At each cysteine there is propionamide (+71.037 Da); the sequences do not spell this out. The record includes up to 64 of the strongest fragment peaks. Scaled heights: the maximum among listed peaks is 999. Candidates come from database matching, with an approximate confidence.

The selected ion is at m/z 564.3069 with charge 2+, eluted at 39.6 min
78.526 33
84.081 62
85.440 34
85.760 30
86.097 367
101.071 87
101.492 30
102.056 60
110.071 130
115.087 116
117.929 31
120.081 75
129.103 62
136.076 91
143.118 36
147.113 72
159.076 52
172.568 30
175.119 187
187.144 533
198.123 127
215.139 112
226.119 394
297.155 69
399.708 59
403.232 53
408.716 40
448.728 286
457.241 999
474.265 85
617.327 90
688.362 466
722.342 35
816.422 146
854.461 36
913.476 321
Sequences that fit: {"TLPQAE[Methyl]ALDR": "90%"}
Modified residues: methylation on E6; Chemical formula: C48H82N14O17; Monoisotopic mass: 1126.5982 Da; Precursor error: +0.9 ppm; Bond coverage: 7 of 9; Measured neutral mass: 1126.599 Da; Order not fixed by the main ion series: T1-L2, L8-D9
Interpreted peaks: 86.097 is Imm-L/I; 101.071 is Imm-Q; 175.119 is y_1; 187.144 is a_2; 198.123 is int. PQ-28; 215.139 is b_2; 226.119 is int. PQ; 297.155 is int. PQA; 399.708 is y_7-18^2+; 403.232 is y_3; 408.716 is y_7^2+; 448.728 is y_8-17^2+; 457.241 is y_8^2+; 474.265 is y_4; 617.327 is y_5; 688.362 is y_6; 816.422 is y_7; 913.476 is y_8

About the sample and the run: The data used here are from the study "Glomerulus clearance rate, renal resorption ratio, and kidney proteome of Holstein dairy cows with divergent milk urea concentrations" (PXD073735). This one is from Bos taurus. Sample conditions: strain: German Holstein; material: kidney cortex and medulla; medium: total mixed ration, 15% crude protein. Protease: trypsin. Spectra from Q Exactive HF.